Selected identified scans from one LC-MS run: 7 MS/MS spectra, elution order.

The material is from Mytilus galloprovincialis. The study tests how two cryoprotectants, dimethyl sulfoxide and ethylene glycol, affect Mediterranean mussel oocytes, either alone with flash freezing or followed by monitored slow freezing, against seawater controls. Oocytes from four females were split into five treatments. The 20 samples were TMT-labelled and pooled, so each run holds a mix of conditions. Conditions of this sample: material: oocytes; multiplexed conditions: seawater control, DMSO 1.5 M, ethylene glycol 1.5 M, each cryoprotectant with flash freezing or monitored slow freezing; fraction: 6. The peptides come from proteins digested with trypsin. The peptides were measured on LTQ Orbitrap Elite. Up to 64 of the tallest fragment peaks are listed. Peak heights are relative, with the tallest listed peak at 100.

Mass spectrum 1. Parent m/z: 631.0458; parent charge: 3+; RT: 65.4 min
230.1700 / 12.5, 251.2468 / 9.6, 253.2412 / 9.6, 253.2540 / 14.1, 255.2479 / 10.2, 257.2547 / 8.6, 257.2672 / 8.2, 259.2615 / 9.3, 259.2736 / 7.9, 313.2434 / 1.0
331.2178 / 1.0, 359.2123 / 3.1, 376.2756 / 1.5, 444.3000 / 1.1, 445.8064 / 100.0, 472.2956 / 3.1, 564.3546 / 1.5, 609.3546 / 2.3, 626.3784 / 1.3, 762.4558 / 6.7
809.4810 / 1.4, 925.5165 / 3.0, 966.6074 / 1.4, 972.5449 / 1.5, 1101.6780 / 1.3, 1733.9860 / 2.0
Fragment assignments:
m/z 376.28: y1 +K(tmt)
m/z 564.35: y3 +ST
m/z 762.46: y5 +PT
m/z 925.52: y6 +Y
m/z 359.21: b1 +(tmt)-E
m/z 472.30: b2 +L
m/z 609.35: b3 +H
m/z 966.61: b4 +K(tmt)
m/z 331.22: a1
m/z 444.30: a2
m/z 230.17: cleaved tag
Call: (tmt)-ELHK(tmt)YPTSTK(tmt)
Assignment confidence: 0.90
Also possible: none found
Modifications: a TMT 6/10/11-plex tag on the N-terminus, a TMT 6/10/11-plex tag on K4 and a TMT 6/10/11-plex tag on K10
Theoretical neutral mass: 1890.1183 Da
Precursor mass error: -1.5 ppm
Neutral mass: 1890.116 Da
Stretches of unproven order: P6-T7, S8-T9

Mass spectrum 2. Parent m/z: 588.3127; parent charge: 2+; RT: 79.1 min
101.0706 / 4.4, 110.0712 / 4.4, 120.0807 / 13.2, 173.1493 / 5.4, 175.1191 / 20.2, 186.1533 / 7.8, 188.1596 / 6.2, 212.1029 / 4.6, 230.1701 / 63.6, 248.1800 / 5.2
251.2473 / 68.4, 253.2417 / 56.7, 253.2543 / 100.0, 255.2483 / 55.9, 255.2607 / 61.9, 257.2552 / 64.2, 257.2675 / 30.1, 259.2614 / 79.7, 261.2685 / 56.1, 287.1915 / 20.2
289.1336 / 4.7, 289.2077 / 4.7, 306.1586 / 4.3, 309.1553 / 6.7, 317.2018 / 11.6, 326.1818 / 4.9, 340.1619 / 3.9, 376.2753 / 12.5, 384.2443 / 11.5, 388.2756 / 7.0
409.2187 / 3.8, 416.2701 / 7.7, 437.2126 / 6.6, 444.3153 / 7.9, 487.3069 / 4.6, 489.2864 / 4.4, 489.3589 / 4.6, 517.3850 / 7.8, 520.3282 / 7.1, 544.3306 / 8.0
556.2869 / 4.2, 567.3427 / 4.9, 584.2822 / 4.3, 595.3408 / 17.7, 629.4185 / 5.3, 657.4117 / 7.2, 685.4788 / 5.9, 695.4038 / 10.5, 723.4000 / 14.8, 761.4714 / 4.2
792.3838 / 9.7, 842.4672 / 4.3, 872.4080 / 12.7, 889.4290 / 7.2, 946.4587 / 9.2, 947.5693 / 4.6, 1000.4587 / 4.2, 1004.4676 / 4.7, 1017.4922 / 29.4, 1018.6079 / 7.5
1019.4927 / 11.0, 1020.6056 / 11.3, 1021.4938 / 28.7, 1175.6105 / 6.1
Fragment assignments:
m/z 175.12: y1 +R
m/z 306.16: y2 +M
m/z 792.38: y6
m/z 889.43: y7 +P
m/z 287.19: b1 +(tmt)-G
m/z 384.24: b2 +P
m/z 595.34: b4 +PN
m/z 723.40: b5 +Q
m/z 289.13: y2-NH3
m/z 872.41: y7-NH3
m/z 567.34: a4
m/z 695.40: a5
m/z 101.07: imm. Q
m/z 120.08: imm. F
m/z 230.17: cleaved tag
Call: (tmt)-GPPNQFMR
Assignment confidence: 0.90
Also possible: none found
Modifications: a TMT 6/10/11-plex tag on the N-terminus
Theoretical neutral mass: 1174.6120 Da
Precursor mass error: -1.0 ppm
Neutral mass: 1174.611 Da
Stretches of unproven order: P3-N4

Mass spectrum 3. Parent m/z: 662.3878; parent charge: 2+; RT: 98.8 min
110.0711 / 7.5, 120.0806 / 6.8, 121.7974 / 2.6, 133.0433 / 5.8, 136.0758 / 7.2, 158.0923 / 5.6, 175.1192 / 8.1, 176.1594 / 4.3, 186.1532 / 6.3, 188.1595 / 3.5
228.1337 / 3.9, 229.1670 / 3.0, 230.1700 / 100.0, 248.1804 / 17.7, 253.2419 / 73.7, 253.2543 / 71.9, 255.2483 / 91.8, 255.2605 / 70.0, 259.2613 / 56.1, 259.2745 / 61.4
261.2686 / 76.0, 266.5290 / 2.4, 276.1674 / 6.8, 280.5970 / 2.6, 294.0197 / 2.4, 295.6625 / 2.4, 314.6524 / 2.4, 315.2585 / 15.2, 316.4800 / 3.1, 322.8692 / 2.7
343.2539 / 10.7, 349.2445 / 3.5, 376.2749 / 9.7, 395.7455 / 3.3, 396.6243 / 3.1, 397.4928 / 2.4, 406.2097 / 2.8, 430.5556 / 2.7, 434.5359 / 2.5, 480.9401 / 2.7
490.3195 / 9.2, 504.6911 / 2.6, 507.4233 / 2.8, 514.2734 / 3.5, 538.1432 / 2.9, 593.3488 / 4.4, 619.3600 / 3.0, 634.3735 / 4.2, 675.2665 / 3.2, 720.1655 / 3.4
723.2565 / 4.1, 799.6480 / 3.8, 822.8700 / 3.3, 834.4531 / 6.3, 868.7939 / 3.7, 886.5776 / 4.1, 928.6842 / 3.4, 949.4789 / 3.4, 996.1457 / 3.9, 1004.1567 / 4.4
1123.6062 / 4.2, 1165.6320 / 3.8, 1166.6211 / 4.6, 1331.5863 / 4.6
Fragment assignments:
m/z 376.27: y1 +K(tmt)
m/z 619.36: y3 +EN
m/z 343.25: b1 +(tmt)-L
m/z 490.32: b2 +F
m/z 634.37: b4 +SG
m/z 834.45: b6 +AE
m/z 315.26: a1
m/z 120.08: imm. F
m/z 230.17: cleaved tag
Call: (tmt)-LFSGAENK(tmt)
Assignment confidence: 0.90
Also possible: none found
Modifications: a TMT 6/10/11-plex tag on the N-terminus and a TMT 6/10/11-plex tag on K8
Theoretical neutral mass: 1322.7600 Da
Precursor mass error: +0.8 ppm
Neutral mass: 1322.761 Da
Stretches of unproven order: S3-G4

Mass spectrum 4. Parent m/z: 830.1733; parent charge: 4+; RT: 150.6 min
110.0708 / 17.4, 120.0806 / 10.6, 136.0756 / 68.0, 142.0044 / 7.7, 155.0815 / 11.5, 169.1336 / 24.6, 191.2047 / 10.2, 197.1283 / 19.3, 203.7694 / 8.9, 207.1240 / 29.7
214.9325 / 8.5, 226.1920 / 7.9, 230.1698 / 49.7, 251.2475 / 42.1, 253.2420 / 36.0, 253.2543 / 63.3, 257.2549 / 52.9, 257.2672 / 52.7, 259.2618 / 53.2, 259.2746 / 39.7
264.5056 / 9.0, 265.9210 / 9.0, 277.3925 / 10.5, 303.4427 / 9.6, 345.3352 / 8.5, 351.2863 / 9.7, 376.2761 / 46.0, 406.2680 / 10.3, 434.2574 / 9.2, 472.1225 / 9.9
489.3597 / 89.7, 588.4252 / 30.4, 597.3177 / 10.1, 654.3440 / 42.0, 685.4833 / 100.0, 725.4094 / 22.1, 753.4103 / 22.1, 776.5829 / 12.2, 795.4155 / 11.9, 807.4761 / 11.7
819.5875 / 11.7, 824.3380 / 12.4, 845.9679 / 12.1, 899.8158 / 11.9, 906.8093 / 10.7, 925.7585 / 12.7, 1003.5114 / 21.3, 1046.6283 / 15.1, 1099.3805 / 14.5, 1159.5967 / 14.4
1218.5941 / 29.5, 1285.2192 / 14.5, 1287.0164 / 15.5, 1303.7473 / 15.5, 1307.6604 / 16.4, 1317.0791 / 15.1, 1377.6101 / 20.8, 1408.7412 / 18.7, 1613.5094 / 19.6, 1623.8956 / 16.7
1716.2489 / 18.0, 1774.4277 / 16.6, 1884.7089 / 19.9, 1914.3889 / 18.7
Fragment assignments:
m/z 376.28: y1 +K(tmt)
m/z 489.36: y2 +I
m/z 588.43: y3 +V
m/z 685.48: y4 +P
m/z 434.26: b2 +(tmt)-GF
m/z 597.32: b3 +Y
m/z 654.34: b4 +G
m/z 753.41: b5 +V
m/z 1003.51: b7 +YS
m/z 1377.61: b10 +VDC(cam)
m/z 1317.08: b21++
m/z 406.27: a2
m/z 110.07: imm. H
m/z 120.08: imm. F
m/z 136.08: imm. Y
m/z 230.17: cleaved tag
Call: (tmt)-GFYGVYSVDC(cam)PHPGFNEYTNVPVIK(tmt)
Assignment confidence: 0.90
Also possible: none found
Modifications: a TMT 6/10/11-plex tag on the N-terminus, carbamidomethylation on C10 and a TMT 6/10/11-plex tag on K25
Theoretical neutral mass: 3316.6633 Da
Precursor mass error: +0.2 ppm
Neutral mass: 3316.664 Da
Stretches of unproven order: G1-F2, Y6-S7, V8-C10, P11-V21

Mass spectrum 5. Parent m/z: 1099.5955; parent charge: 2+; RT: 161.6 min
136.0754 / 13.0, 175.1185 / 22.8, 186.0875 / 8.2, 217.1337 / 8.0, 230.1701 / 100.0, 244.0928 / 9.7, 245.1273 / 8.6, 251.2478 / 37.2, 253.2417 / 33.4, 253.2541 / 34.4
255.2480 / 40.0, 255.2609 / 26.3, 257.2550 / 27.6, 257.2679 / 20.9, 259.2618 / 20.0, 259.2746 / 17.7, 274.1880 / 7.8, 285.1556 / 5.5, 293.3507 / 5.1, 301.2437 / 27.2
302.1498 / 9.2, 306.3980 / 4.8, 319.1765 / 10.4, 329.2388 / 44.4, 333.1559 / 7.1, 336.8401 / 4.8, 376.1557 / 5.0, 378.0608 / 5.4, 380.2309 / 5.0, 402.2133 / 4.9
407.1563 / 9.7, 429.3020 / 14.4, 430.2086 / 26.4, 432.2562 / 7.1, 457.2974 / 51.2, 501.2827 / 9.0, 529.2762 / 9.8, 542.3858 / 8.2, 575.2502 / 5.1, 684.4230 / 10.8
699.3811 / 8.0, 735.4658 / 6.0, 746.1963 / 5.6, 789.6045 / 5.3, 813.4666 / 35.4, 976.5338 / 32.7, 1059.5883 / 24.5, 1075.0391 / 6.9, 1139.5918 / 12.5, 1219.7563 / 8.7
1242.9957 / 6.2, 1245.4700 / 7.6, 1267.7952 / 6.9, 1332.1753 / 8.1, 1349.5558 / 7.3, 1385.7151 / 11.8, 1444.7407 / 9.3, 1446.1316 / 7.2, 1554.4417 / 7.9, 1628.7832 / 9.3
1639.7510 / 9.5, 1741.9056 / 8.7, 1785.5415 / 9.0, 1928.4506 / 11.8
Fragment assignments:
m/z 175.12: y1 +R
m/z 274.19: y2 +V
m/z 432.26: y4 +AS
m/z 1059.59: y10
m/z 1385.72: y12 +YY
m/z 1741.91: y15 +INE
m/z 329.24: b1 +(tmt)-V
m/z 457.30: b2 +Q
m/z 684.42: b4 +IN
m/z 813.47: b5 +E
m/z 976.53: b6 +Y
m/z 1139.59: b7 +Y
m/z 301.24: a1
m/z 429.30: a2
m/z 542.39: a3
m/z 285.16: internal GQV
m/z 302.15: internal PFG
m/z 333.16: internal FGQ
m/z 407.16: internal NEY
m/z 430.21: internal PFGQ
m/z 529.28: internal PFGQV
m/z 136.08: imm. Y
m/z 230.17: cleaved tag
Call: (tmt)-VQINEYYPFGQVVASVR
Assignment confidence: 0.99
Also possible: none found
Modifications: a TMT 6/10/11-plex tag on the N-terminus
Theoretical neutral mass: 2197.1734 Da
Precursor mass error: +1.4 ppm
Neutral mass: 2197.176 Da
Stretches of unproven order: I3-N4, P8-V13, A14-S15

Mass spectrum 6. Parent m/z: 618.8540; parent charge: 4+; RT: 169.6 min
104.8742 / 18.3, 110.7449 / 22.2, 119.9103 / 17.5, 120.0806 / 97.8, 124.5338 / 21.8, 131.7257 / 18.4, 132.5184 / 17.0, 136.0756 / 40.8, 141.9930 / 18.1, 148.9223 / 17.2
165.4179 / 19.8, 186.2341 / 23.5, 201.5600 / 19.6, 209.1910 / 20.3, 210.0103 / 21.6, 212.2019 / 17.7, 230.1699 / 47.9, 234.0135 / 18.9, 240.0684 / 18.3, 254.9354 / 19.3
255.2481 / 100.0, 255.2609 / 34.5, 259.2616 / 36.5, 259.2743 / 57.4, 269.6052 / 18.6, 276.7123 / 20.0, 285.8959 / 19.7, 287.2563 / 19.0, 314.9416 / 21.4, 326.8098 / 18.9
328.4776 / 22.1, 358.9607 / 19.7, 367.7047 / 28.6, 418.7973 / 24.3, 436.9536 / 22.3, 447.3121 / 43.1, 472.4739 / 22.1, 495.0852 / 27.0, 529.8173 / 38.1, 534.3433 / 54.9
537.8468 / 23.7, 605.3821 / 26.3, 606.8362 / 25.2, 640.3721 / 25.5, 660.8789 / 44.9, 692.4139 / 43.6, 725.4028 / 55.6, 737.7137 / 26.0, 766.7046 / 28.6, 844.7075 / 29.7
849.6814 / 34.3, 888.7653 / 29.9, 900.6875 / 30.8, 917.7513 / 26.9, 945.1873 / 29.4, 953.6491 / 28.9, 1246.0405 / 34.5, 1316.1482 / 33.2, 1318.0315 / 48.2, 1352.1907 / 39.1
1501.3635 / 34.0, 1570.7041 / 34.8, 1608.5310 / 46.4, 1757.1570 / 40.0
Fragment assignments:
m/z 447.31: y2 +AK(tmt)
m/z 534.34: y3 +S
m/z 605.38: y4 +A
m/z 692.41: y5 +S
m/z 529.82: b5++
m/z 660.88: b7++ +VY
m/z 725.40: b8++ +E
m/z 120.08: imm. F
m/z 136.08: imm. Y
m/z 230.17: cleaved tag
Call: (tmt)-DINK(tmt)EVYEFLASASAK(tmt)
Assignment confidence: 0.90
Also possible: none found
Modifications: a TMT 6/10/11-plex tag on the N-terminus, a TMT 6/10/11-plex tag on K4 and a TMT 6/10/11-plex tag on K16
Theoretical neutral mass: 2471.3880 Da
Precursor mass error: -0.5 ppm
Neutral mass: 2471.387 Da
Stretches of unproven order: D1-E5, V6-Y7, F9-A11, A15-K16

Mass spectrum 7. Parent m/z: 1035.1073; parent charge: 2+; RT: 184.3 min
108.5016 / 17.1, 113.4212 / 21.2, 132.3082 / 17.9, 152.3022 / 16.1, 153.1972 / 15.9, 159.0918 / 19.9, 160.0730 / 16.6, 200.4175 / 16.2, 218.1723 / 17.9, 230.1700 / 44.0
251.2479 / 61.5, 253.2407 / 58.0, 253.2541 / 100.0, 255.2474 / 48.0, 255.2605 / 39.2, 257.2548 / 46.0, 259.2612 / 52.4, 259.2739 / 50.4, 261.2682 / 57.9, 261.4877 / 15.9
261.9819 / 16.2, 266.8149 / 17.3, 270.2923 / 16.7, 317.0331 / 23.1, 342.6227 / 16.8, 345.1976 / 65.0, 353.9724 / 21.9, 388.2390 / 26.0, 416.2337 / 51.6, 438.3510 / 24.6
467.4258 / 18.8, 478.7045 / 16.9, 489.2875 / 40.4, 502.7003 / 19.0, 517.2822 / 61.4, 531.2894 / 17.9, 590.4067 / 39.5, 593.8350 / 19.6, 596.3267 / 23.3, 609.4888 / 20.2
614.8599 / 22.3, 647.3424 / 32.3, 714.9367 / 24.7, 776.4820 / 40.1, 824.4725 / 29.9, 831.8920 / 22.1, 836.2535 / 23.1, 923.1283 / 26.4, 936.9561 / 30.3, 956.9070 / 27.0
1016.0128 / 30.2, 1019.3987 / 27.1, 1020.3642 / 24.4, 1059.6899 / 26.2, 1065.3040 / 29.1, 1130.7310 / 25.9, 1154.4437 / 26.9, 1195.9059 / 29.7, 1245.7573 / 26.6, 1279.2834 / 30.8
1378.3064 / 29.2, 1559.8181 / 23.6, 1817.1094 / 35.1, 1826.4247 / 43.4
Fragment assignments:
m/z 590.41: y3 +LTK(tmt)
m/z 776.48: y4 +W
m/z 345.20: b1 +(tmt)-D
m/z 416.23: b2 +A
m/z 517.28: b3 +T
m/z 824.47: b6 +PPL
m/z 614.86: y8-NH3++
m/z 596.33: b4-H2O
m/z 388.24: a2
m/z 489.29: a3
m/z 159.09: imm. W
m/z 230.17: cleaved tag
Call: (tmt)-DATPPLLENLWLTK(tmt)
Assignment confidence: 0.90
Also possible: none found
Modifications: a TMT 6/10/11-plex tag on the N-terminus and a TMT 6/10/11-plex tag on K14
Theoretical neutral mass: 2068.1974 Da
Precursor mass error: +1.3 ppm
Neutral mass: 2068.200 Da
Stretches of unproven order: P4-L6, L7-L10, L12-K14